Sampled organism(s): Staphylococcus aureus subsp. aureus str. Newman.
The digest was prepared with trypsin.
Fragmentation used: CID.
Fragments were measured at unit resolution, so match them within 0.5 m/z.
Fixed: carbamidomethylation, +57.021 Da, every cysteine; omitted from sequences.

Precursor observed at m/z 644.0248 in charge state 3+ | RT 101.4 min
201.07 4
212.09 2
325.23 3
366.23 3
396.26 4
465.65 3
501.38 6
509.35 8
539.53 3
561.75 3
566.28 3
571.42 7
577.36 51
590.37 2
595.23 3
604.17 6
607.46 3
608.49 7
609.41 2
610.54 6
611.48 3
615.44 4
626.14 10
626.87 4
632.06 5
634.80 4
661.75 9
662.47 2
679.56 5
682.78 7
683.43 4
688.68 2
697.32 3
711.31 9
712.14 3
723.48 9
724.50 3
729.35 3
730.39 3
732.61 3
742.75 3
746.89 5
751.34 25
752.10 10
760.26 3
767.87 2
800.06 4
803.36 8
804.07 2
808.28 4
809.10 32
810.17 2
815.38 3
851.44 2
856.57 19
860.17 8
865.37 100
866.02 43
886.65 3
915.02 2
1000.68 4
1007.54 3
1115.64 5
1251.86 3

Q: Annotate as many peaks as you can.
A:
| m/z | ion |
|---|---|
| 212.09 | y2 +GK[Label:13C(6)15N(2)] |
| 325.23 | y3 +I |
| 396.26 | y4 +A |
| 509.35 | y5 +I |
| 608.49 | y6 +V |
| 723.48 | y7 +D |
| 886.65 | y8 +Y |
| 1000.68 | y10 +GG |
| 1115.64 | y11 +D |
| 1251.86 | y12 +K[Label:13C(6)15N(2)] |
| 626.14 | y12++ |
| 751.34 | y14++ +HL |
| 809.10 | y15++ +D |
| 865.37 | y16++ +L |
| 577.36 | y16+++ |
| 915.02 | y17++ +V |
| 201.07 | b2 +TV |
| 566.28 | b5 +LDH |
| 679.56 | b6 +L |
| 661.75 | b12++ |
| 711.31 | b13++ +V |
| 860.17 | b16++ +IAI |
| 856.57 | y16-H2O++ |
| 609.41 | y6 13C |
| 724.50 | y7 13C |

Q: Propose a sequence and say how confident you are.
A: TVLDHLK[Label:13C(6)15N(2)]DGGYDVIAIGK[Label:13C(6)15N(2)]
Match confidence: 0.99

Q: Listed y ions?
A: y2, y3, y4, y5, y6, y7, y8, y10, y11, y12, y14, y15, y16 and y17.

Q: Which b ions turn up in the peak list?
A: b2, b5, b6, b12, b13 and b16.

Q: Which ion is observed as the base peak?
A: That's y16++ at m/z 865.37, in other words the last 16 residues (LDHLKDGGYDVIAIGK), charge 2+.

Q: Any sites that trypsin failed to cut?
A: Zero.